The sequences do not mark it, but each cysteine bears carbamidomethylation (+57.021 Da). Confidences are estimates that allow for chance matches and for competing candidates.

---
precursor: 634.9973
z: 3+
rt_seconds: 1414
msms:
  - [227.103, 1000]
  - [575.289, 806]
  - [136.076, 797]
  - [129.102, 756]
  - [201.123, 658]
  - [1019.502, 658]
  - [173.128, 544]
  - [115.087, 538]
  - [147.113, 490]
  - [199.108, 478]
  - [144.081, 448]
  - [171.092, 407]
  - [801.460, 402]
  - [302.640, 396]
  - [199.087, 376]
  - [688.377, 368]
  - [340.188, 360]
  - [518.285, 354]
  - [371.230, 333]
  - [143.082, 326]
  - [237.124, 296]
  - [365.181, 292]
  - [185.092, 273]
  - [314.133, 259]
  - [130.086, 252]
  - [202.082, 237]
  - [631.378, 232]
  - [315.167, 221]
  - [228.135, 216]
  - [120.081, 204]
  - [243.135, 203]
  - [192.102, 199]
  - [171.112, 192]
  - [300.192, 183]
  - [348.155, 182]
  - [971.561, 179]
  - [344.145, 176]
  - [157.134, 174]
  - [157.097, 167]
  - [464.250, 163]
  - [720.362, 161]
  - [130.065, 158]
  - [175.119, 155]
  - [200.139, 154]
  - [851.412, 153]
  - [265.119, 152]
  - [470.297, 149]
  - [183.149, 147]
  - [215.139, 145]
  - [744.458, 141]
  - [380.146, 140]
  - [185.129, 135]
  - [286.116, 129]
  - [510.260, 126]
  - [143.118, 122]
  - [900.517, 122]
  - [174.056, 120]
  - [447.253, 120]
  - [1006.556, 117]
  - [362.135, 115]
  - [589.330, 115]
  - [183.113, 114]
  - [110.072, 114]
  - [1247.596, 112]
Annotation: 147.113 [y1 +K] | 518.285 [y4 +QKD] | 589.330 [y5 +A] | 720.362 [y6 +M] | 851.412 [y7 +M] | 1019.502 [y9 +PA] | 510.260 [y9²⁺] | 1247.596 [y11 +DL] | 201.123 [b2 +IS] | 315.167 [b3 +N] | 129.102 [y1-H2O] | 130.086 [y1-NH3] | 183.113 [b2-H2O] | 173.128 [a2] | 344.145 [int(EVD)]
Candidates:
- ISNLEVDLPAMMAQKDK: 0.99
Intensity explained: 27%
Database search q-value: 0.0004
Protein match: Dihydrolipoyl dehydrogenase (LOC100823154, I1HF32)
Protein positions: 110-126
Taxon: Brachypodium distachyon
Observed mass: 1901.970 Da

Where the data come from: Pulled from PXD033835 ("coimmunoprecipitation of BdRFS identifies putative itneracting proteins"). Organism of origin: Brachypodium distachyon. Sample details: material: leaf; health: healthy; extract: co-immunoprecipitation eluate, in-gel trypsin digest. Enzyme: trypsin. Fragmentation: HCD; instrument: Q Exactive HF.